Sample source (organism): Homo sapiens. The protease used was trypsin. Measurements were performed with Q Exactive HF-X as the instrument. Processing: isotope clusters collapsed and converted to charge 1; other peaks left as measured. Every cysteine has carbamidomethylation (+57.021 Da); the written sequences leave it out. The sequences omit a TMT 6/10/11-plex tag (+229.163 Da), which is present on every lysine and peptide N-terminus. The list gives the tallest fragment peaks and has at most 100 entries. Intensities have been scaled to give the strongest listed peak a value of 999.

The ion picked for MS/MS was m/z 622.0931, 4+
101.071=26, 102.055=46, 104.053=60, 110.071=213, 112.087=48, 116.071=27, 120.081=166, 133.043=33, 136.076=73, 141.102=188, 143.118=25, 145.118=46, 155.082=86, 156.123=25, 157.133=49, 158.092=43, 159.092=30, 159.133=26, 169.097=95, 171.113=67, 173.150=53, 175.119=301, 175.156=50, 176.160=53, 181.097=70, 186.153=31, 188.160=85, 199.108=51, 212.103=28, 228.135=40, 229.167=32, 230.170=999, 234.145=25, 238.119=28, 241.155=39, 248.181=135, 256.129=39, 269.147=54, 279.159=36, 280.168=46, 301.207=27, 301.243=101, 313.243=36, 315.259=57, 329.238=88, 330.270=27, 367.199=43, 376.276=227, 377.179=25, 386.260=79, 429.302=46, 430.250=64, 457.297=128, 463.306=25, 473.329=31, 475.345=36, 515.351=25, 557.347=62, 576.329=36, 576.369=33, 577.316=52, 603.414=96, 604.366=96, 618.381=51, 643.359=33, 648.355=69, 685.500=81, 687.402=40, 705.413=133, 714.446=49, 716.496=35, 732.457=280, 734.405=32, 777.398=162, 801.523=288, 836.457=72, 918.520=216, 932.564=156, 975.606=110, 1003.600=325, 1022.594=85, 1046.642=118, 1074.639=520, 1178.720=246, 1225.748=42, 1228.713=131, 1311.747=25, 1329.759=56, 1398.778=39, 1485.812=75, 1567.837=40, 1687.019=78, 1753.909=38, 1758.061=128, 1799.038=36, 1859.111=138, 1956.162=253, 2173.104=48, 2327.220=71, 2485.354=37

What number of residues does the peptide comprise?
16 residues long.

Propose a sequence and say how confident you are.
#1 VGAFTMVCKDADEAKR [almost certain, 99%]

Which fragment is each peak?
102.055 E immonium, 104.053 M immonium, 112.087 R-NH3 immonium, 120.081 F immonium, 133.043 C(cam) immonium, 158.092 y1-NH3, 175.119 y1, 230.170 tag ion, 301.243 a1, 329.238 b1, 377.179 GAFT internal, 386.260 b2, 429.302 a3, 457.297 b3, 515.351 y2-NH3, 576.369 a4, 603.414 y3, 604.366 b4, 687.402 b5-H2O, 705.413 b5, 714.446 y4-H2O, 732.457 y4, 836.457 b6, 918.520 y6, 1567.837 b10, 1753.909 b12, 2485.354 prec

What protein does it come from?
Aspartate aminotransferase, mitochondrial (GOT2, P00505), residues 288 to 303.